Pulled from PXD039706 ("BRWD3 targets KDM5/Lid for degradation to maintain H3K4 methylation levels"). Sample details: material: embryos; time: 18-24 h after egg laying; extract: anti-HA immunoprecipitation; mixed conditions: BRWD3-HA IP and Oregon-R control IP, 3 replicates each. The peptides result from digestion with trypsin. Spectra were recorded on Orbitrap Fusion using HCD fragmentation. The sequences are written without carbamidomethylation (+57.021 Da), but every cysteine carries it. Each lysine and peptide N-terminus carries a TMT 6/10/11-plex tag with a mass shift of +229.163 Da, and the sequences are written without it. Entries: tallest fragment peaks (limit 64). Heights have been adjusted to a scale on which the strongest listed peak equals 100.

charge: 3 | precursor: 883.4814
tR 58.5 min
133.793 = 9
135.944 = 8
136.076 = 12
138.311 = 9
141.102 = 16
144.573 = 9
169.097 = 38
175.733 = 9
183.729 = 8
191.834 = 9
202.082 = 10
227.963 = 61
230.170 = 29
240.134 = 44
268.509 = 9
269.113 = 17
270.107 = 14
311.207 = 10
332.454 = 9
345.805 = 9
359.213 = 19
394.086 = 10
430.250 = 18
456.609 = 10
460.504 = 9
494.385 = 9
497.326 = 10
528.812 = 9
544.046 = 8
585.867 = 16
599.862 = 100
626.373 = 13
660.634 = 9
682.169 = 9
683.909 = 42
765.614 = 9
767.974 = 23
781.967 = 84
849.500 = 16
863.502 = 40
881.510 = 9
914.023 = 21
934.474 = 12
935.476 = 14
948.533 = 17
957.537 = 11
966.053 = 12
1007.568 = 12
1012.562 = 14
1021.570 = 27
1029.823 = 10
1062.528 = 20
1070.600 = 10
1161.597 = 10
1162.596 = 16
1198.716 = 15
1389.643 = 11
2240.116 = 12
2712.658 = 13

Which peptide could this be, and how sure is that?
1) EAPVSQKPAPVYTSQPAAVSY, 99%

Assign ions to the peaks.
136.08 imm. Y
141.10 int. AP-28
169.10 int. AP
230.17 cleaved tag
240.13 int. PAA
269.11 y2
359.21 b1
430.25 b2
599.86 b7(2+)
626.37 b4
683.91 b9(2+)
781.97 b11(2+)
863.50 b12(2+)
914.02 b13(2+)
948.53 b14-18(2+)
957.54 b14(2+)
1012.56 b15-18(2+)
1021.57 b15(2+)
1198.72 b7

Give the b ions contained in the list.
b1, b2, b4, b7, b9, b11, b12, b13, b14 and b15.

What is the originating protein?
Uncharacterized protein, isoform M (CG8154, M9PF57), residues 1292 to 1312; number of other genes with the same peptide: 8.